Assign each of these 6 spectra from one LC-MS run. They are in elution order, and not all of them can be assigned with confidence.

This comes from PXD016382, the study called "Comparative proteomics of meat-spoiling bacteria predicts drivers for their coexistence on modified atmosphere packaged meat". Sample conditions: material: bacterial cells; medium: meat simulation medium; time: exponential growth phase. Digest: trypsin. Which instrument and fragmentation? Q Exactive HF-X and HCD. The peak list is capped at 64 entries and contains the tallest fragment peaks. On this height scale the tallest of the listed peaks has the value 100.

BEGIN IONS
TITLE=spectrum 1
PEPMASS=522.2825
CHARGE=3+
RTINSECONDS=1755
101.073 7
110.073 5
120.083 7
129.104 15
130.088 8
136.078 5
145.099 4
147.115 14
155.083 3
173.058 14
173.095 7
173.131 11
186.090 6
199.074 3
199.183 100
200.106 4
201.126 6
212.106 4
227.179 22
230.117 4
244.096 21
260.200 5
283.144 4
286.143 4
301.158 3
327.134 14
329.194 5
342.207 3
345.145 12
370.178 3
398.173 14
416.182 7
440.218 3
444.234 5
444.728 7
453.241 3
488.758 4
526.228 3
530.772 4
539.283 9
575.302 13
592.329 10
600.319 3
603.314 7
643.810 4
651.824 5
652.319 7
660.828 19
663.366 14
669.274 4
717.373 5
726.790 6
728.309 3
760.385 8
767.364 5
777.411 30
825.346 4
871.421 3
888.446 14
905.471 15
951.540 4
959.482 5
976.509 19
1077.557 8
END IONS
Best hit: no reliable match
Observed mass: 1563.826 Da

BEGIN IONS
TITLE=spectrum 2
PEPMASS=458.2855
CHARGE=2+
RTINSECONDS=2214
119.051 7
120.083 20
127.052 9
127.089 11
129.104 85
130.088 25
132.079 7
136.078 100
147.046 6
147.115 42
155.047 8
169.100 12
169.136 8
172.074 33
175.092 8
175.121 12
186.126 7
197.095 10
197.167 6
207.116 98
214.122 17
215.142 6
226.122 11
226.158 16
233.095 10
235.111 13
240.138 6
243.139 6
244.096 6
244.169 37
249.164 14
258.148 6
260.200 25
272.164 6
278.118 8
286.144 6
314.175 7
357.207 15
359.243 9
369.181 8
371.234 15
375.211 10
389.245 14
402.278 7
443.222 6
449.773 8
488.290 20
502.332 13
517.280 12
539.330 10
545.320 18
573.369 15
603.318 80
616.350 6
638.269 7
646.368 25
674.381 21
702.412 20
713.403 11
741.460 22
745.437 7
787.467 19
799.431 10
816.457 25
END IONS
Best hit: KLGLDIEK (70%) / anything else (30%)
Observed mass: 914.556 Da
Ion assignments: 147.115 [y1], 130.088 [y1-NH3], 674.381 [y6], 787.467 [y7], 371.234 [y3-H2O], 389.245 [y3], 449.773 [precursor-NH3++], 258.148 [y2-H2O]

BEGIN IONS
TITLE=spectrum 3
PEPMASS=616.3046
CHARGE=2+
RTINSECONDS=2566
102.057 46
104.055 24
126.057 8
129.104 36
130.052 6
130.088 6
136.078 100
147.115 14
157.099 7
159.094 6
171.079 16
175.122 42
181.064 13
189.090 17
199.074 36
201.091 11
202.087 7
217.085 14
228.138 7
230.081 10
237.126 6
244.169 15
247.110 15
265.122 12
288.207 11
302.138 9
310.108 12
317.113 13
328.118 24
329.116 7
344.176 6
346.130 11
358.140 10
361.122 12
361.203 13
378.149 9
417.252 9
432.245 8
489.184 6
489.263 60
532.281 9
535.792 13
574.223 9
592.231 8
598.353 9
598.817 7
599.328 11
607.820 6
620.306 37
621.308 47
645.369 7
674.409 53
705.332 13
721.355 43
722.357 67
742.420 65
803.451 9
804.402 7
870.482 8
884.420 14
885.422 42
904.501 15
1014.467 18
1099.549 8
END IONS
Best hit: unassigned
Observed mass: 1230.595 Da

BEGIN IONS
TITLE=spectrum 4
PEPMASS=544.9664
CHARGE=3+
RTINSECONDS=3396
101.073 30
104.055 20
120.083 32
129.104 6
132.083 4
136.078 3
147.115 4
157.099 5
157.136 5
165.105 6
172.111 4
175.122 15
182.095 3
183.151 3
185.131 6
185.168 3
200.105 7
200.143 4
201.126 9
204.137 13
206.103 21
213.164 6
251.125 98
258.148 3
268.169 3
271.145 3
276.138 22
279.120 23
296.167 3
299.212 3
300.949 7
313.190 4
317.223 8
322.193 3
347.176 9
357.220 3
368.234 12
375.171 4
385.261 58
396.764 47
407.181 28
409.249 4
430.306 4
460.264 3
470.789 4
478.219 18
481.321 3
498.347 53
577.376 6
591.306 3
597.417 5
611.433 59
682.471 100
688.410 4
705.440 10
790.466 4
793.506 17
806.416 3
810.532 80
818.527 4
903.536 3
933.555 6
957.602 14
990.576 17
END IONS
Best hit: no confident match
Observed mass: 1631.877 Da

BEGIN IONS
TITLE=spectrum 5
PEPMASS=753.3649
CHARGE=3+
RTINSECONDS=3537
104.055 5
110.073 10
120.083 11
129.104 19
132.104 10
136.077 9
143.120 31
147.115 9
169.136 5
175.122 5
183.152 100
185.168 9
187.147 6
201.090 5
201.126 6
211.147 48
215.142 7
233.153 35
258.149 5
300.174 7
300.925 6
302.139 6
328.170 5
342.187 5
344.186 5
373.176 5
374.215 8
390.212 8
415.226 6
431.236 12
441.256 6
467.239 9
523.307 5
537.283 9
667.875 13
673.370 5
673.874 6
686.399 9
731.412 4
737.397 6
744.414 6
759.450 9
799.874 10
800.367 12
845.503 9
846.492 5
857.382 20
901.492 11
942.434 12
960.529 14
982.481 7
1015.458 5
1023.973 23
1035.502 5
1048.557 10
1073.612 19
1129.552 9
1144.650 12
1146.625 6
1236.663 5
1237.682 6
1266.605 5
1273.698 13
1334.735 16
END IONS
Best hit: no reliable match
Observed mass: 2257.073 Da

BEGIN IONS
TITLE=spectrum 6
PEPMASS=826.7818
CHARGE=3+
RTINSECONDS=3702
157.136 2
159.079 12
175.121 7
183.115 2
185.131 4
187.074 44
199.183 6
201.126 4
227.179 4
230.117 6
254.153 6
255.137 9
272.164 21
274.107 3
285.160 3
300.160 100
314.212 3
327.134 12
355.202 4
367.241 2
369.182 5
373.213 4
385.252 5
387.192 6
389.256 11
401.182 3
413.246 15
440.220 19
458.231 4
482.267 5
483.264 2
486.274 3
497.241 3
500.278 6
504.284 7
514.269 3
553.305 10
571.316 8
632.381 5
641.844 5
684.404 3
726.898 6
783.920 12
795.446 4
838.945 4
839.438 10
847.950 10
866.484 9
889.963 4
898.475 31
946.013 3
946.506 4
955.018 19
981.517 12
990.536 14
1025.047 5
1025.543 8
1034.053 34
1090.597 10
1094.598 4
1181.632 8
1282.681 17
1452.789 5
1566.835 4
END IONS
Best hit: none found
Observed mass: 2477.324 Da